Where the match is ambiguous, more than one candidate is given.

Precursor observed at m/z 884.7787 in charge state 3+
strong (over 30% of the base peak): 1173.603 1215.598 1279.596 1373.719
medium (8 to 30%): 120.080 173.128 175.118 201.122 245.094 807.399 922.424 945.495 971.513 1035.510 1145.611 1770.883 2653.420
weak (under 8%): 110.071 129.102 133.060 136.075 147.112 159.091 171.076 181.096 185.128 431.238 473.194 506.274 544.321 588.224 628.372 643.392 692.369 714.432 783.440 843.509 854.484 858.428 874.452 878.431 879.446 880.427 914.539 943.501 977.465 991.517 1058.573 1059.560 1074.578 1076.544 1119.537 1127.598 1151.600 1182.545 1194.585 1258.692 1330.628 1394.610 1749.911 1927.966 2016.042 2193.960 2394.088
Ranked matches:
1) SLPPVHIVAC(cam)ALDPM(ox)LDDSVM(ox)LAR - confident, 99%
Modified residues: carbamidomethylation on C10, oxidation on M15 and oxidation on M21
Error: +0.8 ppm
Explained intensity: 63%
Bonds covered: 14 of 23
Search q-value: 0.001
Protein match: Hormone-sensitive lipase (LIPE, Q05469)
Organism: Homo sapiens
Neutral mass: 2651.314 Da
Order taken from the database: S1-L2, P3-V8, S19-V20, M21-A23
Peaks accounted for: 175.118 -> y1, 506.274 -> y4, 692.369 -> y6, 807.399 -> y7, 922.424 -> y8, 1035.510 -> y9, 1182.545 -> y10, 1279.596 -> y11, 201.122 -> b2, 843.509 -> b8, 914.539 -> b9, 1074.578 -> b10, 1145.611 -> b11, 1258.692 -> b12, 1373.719 -> b13, 628.372 -> y6-CH4SO, 858.428 -> y8-CH4SO, 971.513 -> y9-CH4SO, 1215.598 -> y11-CH4SO, 1330.628 -> y12-CH4SO, 1127.598 -> b11-H2O, 173.128 -> a2, 185.128 -> AL internal, 245.094 -> PM(ox) internal, 431.238 -> PPVH internal, 544.321 -> PPVHI internal, 588.224 -> PM(ox)LDD internal, 643.392 -> PPVHIV internal, 110.071 -> Imm-H

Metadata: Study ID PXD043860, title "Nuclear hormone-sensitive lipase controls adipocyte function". Organism(s): Homo sapiens. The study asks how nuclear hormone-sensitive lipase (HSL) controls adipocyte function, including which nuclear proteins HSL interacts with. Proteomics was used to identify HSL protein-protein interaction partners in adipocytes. The protease here was trypsin. MS used: Q Exactive. Note that fragments of known charge are reported as if singly charged.